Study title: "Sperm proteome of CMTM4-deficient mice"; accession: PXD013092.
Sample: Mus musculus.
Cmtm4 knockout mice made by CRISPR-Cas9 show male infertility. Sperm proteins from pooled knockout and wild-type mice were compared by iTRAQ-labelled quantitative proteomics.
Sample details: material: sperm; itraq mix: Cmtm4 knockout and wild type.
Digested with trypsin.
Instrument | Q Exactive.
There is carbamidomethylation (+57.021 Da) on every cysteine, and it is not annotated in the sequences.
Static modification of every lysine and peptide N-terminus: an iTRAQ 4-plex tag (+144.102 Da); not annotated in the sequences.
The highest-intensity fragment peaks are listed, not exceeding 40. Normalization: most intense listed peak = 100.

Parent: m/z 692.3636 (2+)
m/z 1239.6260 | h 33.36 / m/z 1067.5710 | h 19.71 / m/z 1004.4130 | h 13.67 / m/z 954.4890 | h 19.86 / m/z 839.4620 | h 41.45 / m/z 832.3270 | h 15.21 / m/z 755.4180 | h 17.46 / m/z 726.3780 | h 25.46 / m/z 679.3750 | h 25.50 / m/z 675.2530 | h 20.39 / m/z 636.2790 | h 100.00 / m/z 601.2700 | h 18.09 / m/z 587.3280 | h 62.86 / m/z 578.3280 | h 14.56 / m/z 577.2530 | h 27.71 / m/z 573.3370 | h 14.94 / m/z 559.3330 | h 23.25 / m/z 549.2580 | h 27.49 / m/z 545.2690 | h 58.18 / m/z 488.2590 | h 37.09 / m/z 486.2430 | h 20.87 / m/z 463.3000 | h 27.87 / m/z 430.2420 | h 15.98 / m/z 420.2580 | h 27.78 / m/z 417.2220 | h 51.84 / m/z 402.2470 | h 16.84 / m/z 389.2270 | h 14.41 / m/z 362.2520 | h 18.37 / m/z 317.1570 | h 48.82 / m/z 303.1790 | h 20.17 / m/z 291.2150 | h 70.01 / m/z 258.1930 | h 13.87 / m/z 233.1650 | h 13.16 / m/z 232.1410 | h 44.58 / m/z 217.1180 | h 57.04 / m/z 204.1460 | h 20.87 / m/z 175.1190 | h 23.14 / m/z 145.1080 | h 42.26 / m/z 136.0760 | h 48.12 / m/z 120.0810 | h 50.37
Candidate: GDLDISYITSR, probability 0.99
Formula: C57[13C]3H98N15[15N]O21
Calculated monoisotopic mass: 1382.7163 Da
Precursor mass error: -2.7 ppm
Explained intensity: 28%
Protein's organism: Mus musculus
Stretches of unproven order: G1-D2, S6-S10
Peak identities:
545.2690  b4
317.1570  b2
136.0760  imm. Y
145.1080  whole tag
839.4620  y7
726.3780  y6
175.1190  y1
954.4890  y8
1067.5710  y9
402.2470  a3
430.2420  b3